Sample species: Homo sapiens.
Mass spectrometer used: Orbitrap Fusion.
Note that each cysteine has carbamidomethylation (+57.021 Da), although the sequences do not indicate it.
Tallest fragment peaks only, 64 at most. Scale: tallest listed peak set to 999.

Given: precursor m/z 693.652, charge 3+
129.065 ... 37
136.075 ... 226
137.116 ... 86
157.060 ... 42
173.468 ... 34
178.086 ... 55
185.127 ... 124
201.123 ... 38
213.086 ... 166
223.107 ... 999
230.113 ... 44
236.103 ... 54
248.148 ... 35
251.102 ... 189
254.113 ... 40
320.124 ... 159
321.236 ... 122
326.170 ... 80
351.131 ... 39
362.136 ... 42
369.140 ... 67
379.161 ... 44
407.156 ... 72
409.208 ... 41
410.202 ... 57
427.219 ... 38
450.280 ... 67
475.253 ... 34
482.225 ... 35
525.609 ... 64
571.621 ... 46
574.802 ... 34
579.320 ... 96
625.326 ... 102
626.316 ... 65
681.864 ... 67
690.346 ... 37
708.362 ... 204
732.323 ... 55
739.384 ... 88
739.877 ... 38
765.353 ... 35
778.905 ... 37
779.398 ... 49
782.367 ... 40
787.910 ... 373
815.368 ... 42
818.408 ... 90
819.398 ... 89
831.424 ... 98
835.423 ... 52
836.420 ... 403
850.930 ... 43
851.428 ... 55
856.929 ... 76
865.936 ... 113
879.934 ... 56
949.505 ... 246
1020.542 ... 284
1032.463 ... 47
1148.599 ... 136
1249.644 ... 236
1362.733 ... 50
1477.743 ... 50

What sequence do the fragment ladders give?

Precursor m/z 693.652 at 3+ works out to 2077.934 Da neutral mass.

y-ion series, C-terminus onward, starting at 19.018 (water plus a proton):
y1 185.127: +166.109 = R(+10.01)
y2 321.236: +136.109 = K(+8.01)
y3 450.280: +129.044 = E
y4 579.320: +129.040 = E
y5 708.362: +129.042 = E
y6 836.420: +128.058 = Q
y7 949.505: +113.085 = L/I
y8 1020.542: +71.037 = A
y9 1148.599: +128.057 = Q
y10 1249.644: +101.045 = T
y11 1362.733: +113.089 = L/I
Intact peptide (MH+) less the final y ion: 716.21 = an open gap

The steps fix (716.21 Da)LTQALQEEEK(+8)R(+10), where a mass stands for residues that they leave open. L = Leu or Ile.

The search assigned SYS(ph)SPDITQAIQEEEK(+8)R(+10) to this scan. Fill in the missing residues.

716.21 = SYS(ph)SPD (calculated 716.205)
Peptide mass: 2077.932 Da (calculated).

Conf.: 90%
Other possibilities: SYSS(ph)PDITQAIQEEEK(+8)R(+10) [5%]
Marked peaks (best match):
Y immonium 136.075
y1 185.127
internal PD 213.086
a2 223.107
internal TQ 230.113
b2 251.102
b3-98 320.124
y2 321.236
internal PDI 326.170
b4-98 407.156
y6-17^2 410.202
internal PDIT 427.219
y3 450.280
y7^2 475.253
y9^2 574.802
y4 579.320
y10^2 625.326
internal PDITQA 626.316
y11^2 681.864
y5-18 690.346
y5 708.362
b7-98 732.323
y12^2 739.384
y12^2 isotope 739.877
y13-18^2 778.905
y13-17^2 779.398
y13^2 787.910
y6-18 818.408
y6-17 819.398
y14^2 831.424
y6 836.420
y15-98^2 865.936
y7 949.505
y8 1020.542
b10-98 1032.463
y9 1148.599
y10 1249.644
y11 1362.733